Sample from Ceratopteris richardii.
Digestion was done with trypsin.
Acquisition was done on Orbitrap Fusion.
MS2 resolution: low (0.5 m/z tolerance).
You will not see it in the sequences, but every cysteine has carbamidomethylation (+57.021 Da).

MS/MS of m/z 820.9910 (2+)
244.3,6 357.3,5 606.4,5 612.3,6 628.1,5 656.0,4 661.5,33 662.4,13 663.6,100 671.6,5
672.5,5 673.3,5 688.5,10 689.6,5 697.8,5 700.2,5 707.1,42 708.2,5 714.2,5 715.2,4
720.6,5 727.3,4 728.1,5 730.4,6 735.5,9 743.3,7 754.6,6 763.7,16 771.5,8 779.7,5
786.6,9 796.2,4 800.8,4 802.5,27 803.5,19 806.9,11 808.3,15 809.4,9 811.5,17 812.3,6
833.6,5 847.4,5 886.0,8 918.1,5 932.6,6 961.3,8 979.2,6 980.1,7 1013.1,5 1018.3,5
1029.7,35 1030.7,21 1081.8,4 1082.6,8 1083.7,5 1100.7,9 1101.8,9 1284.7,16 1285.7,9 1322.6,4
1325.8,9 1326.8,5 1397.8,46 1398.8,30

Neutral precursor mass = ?
M = (m/z − 1.00728) × 2 = 1639.967 Da.

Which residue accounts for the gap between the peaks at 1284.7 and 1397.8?
Between the peaks lies a gap of 113.1, matching leucine or isoleucine (L/I), for which the residue mass is 113.1.

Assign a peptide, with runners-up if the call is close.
{"DISPQAPVHILIIPK": "99%"}

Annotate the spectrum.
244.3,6[?] 357.3,5[y3] 606.4,5[?] 612.3,6[b6] 628.1,5[?] 656.0,4[?] 661.5,33[?] 662.4,13[?] 663.6,100[y12^2+] 671.6,5[?]
672.5,5[?] 673.3,5[?] 688.5,10[?] 689.6,5[?] 697.8,5[?] 700.2,5[?] 707.1,42[y13^2+] 708.2,5[?] 714.2,5[?] 715.2,4[?]
720.6,5[?] 727.3,4[?] 728.1,5[?] 730.4,6[?] 735.5,9[?] 743.3,7[?] 754.6,6[?] 763.7,16[y14^2+] 771.5,8[?] 779.7,5[?]
786.6,9[?] 796.2,4[?] 800.8,4[?] 802.5,27[?] 803.5,19[?] 806.9,11[?] 808.3,15[b8] 809.4,9[b8 13C] 811.5,17[?] 812.3,6[?]
833.6,5[y7] 847.4,5[?] 886.0,8[?] 918.1,5[?] 932.6,6[y8] 961.3,8[?] 979.2,6[?] 980.1,7[?] 1013.1,5[?] 1018.3,5[?]
1029.7,35[y9] 1030.7,21[y9 13C] 1081.8,4[?] 1082.6,8[y10-H2O] 1083.7,5[?] 1100.7,9[y10] 1101.8,9[?] 1284.7,16[b12] 1285.7,9[b12 13C] 1322.6,4[?]
1325.8,9[y12] 1326.8,5[y12 13C] 1397.8,46[b13] 1398.8,30[b13 13C]

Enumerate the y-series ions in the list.
y3, y7, y8, y9, y10, y12, y13 and y14.